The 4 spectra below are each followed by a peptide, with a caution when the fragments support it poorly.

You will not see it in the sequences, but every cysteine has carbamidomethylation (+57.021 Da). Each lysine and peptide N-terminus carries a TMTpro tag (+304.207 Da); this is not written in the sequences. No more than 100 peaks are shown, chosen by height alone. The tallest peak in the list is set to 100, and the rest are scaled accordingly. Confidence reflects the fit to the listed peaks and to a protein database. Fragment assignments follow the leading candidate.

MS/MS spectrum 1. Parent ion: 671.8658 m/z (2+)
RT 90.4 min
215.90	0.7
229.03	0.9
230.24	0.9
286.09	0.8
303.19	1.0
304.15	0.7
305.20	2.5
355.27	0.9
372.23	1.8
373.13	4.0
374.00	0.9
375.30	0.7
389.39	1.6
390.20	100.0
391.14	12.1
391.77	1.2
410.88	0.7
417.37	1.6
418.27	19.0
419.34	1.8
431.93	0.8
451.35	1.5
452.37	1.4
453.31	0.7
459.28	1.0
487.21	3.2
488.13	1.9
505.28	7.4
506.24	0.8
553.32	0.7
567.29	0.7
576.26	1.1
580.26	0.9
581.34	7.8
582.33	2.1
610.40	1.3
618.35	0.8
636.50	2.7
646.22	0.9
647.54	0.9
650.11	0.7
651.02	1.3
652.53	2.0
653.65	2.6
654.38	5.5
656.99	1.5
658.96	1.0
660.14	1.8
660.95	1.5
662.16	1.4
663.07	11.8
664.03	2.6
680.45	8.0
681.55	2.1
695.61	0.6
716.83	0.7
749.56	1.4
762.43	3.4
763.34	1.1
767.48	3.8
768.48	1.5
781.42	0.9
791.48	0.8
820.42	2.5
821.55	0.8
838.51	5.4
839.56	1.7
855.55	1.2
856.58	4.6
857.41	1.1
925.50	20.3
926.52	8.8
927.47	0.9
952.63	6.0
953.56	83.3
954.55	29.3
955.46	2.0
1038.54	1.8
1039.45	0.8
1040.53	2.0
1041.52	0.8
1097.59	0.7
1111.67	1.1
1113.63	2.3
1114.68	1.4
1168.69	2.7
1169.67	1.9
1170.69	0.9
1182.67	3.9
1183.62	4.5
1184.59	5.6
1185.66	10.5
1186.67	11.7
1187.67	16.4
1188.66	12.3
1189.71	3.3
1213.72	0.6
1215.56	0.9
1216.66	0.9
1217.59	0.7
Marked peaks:
  390.20 y4
  505.28 y5 +N[+0.9840]
  762.43 y8 +VSA
  925.50 y9 +Y
  418.27 b1 +I
  581.34 b2 +Y
  680.45 b3 +V
  767.48 b4 +S
  838.51 b5 +A
  953.56 b6 +N[+0.9840]
  1168.69 b9 +SGA
  487.21 y5-H2O
  820.42 b5-H2O
  652.53 a3
  663.07 p-H2O²⁺
  391.14 y4 13C
  419.34 b1 13C
  506.24 y5 13C
  582.33 b2 13C
  681.55 b3 13C
  763.34 y8 13C
  768.48 b4 13C
  821.55 b5-H2O 13C
  839.56 b5 13C
  926.52 y9 13C
  954.55 b6 13C
  1169.67 b9 13C
Peptide call: IYVSAN[+0.9840]SGAR
Conf.: firm, 99%
PTMs: deamidation on N6
Theoretical neutral mass: 1341.7213 Da
Intensity explained: 68%
Species: Homo sapiens

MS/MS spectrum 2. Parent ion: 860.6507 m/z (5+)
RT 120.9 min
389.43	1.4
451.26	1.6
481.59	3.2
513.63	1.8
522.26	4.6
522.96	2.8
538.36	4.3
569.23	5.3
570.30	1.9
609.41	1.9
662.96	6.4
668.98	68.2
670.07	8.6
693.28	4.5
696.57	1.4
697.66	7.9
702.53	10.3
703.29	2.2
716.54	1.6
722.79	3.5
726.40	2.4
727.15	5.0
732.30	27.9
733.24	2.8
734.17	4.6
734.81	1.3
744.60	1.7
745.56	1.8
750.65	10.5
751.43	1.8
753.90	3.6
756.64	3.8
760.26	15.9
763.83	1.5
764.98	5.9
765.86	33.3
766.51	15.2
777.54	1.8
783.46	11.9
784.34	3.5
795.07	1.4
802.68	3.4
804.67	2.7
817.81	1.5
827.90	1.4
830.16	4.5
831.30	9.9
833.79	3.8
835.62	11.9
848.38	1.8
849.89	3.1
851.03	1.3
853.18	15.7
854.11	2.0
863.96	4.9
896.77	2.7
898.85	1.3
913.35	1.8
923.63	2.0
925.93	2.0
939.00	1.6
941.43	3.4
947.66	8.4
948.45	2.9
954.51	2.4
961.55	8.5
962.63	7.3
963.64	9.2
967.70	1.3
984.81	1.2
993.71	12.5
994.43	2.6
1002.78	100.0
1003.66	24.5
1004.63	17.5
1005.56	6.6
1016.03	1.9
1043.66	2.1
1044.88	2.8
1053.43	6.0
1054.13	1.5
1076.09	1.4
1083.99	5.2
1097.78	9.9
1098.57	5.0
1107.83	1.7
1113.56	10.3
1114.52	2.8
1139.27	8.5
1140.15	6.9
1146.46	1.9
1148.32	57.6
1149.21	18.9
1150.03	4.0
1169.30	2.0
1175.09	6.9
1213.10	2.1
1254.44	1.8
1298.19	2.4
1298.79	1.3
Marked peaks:
  538.36 y2 +SK
  961.55 y7
  853.18 y11²⁺
  1002.78 y14²⁺ +PDS
  702.53 y15³⁺ +T
  1043.66 b6
  1097.78 b16²⁺
  1148.32 b17²⁺ +T
  1298.19 b20²⁺ +PDS
  1113.56 b24³⁺
Peptide call: AFQ[+0.9840]YVETHGEVCPANWTPDSPTIKPSPAASK
Conf.: tentative, 40%
Alternatives: AFQYVETHGEVCPAN[+0.9840]WTPDSPTIKPSPAASK [speculative, 25%]; AFQYVETHGEVCPANWTPDSPTIKPSPAASK at M+1 [speculative, 20%]; other [speculative, 15%]
Species: Homo sapiens

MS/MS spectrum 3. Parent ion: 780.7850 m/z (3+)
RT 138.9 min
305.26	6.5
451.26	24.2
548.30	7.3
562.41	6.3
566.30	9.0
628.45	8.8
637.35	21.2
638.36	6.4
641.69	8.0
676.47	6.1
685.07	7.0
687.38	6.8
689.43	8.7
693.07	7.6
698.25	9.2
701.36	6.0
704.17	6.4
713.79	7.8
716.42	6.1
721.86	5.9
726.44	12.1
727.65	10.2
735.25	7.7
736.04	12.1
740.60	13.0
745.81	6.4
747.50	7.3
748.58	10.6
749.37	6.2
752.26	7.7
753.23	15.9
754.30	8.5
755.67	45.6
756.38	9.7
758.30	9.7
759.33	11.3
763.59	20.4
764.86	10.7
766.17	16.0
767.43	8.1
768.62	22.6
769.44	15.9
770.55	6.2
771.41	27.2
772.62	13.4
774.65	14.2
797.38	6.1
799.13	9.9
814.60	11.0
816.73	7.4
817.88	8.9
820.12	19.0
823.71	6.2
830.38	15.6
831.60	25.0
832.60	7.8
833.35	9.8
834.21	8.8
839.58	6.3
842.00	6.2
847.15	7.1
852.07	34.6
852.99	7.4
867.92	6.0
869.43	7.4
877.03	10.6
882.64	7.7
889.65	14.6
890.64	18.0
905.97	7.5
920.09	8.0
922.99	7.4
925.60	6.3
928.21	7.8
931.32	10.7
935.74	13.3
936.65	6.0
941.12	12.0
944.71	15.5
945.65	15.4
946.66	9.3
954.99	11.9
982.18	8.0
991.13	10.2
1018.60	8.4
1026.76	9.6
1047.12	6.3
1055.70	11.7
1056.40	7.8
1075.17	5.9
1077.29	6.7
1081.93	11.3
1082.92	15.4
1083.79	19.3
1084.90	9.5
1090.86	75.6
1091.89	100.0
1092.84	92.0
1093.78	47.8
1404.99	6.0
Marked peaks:
  833.35 y12²⁺
  889.65 y13²⁺ +I
  676.47 b3 +Q[+0.9840]EI
  763.59 b4 +S
  755.67 b8²⁺
  877.03 b10²⁺ +EL
  941.12 b11²⁺ +Q
  1083.79 b14²⁺ +TAL
  689.43 y9²⁺ or b7-H2O²⁺
Peptide call: Q[+0.9840]EISSLKDELQTALR
Conf.: fair, 65%
Alternatives: QEISSLKDELQTALR at M+1 [speculative, 25%]
Deamidation and a 13C precursor both add about 1 Da.
Species: Homo sapiens

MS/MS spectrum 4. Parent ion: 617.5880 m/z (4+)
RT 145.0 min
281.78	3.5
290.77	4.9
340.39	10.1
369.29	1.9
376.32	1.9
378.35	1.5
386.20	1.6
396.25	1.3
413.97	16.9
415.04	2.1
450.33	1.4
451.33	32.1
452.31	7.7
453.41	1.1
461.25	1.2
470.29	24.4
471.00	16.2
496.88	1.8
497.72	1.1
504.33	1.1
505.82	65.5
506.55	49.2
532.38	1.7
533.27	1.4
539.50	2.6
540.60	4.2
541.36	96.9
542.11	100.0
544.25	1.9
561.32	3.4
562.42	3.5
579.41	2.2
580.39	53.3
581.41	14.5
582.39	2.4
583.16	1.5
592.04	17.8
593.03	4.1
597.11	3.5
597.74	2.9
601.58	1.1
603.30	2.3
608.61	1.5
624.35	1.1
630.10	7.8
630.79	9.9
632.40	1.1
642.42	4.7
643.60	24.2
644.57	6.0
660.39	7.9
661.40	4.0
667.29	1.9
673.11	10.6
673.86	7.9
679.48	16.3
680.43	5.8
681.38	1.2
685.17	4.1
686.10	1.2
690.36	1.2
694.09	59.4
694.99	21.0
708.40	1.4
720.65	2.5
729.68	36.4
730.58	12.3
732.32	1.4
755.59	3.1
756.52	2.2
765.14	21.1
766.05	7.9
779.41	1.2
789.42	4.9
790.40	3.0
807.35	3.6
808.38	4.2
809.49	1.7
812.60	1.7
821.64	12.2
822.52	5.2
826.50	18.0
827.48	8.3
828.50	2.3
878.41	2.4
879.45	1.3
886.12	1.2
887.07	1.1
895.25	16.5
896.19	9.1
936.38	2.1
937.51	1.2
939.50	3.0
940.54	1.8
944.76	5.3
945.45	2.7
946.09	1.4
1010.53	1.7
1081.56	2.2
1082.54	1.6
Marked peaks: no ion series assigned
Peptide call: none found

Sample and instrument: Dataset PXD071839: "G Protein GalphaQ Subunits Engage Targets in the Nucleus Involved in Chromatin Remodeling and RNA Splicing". The sample originates from Homo sapiens. Conditions of this sample: strain: HEK293A; material: cells; extract: streptavidin pulldown of biotinylated proteins; multiplexed conditions: Galphaq(Q209L)-TurboID, Galphaq(wild type)-TurboID, TurboID-CaaX control. The digestion used trypsin. The mass spectrometer used was Orbitrap Fusion, with CID as the fragmentation method. Low-resolution MS/MS; allow 0.5 m/z on fragment masses.